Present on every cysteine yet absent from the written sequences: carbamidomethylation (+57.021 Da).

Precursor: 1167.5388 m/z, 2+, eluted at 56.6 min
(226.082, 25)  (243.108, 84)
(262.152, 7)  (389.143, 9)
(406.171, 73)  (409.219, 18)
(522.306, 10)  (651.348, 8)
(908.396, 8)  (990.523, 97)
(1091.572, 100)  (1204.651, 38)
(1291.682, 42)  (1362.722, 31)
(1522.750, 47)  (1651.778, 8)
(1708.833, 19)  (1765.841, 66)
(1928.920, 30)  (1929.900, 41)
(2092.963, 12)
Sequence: NQYYGGECASITPLEELFSR
Conf.: 0.99
Alternative assignments: none
Chemical formula: C102H152N26O35S | Monoisotopic mass: 2333.0634 Da | Bonds covered: 15 of 19 | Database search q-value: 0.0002 | Precursor neutral mass: 2333.063 Da
Labelled peaks: y9 (1091.572); y8 (990.523); b2 (243.108); b3 (406.171); y16 (1765.841); y13 (1522.750); y11 (1291.682); y10 (1204.651); y12 (1362.722); y17 (1928.920); b2-NH3 (226.082); y15 (1708.833); y3 (409.219); y4 (522.306); b3-NH3 (389.143); y5 (651.348); y14 (1651.778); y2 (262.152)

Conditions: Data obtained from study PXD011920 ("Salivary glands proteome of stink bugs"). The sample: material: salivary glands (mature females); extract: soluble protein, trypsin digest. Digestion protease: trypsin. The measurements were made on Q Exactive Plus.